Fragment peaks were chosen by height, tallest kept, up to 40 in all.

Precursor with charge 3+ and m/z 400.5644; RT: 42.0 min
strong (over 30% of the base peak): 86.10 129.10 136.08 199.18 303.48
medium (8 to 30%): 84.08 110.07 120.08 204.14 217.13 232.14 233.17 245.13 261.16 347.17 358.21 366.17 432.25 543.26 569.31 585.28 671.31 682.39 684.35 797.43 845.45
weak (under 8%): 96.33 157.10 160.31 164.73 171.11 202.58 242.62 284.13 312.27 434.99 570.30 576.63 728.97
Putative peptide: LLGAYLHEVGK
Confidence: near certain
Alternatives: none close
Theoretical neutral mass: 1198.6710 Da
Precursor error: +0.3 ppm
Share of listed intensity explained: 54%
Bonds covered: 5 of 10
Precursor neutral mass: 1198.671 Da
Explained peaks: 84.08 immonium K-NH3, 86.10 immonium L/I, 110.07 immonium H, 129.10 y1-H2O, 136.08 immonium Y, 157.10 int. VG, 171.11 int. LG, 199.18 a2, 204.14 y2, 432.25 y4, 543.26 int. YLHE, 569.31 y5, 682.39 y6, 845.45 y7

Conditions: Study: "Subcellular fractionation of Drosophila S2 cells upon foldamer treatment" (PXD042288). The sample analysed here came from Drosophila melanogaster. Sample conditions: material: cultured cells; medium: Schneider's Drosophila medium; time: 48 h. Digestion was done with trypsin. Mass spectrometer: Q Exactive HF. Fragmentation method: HCD.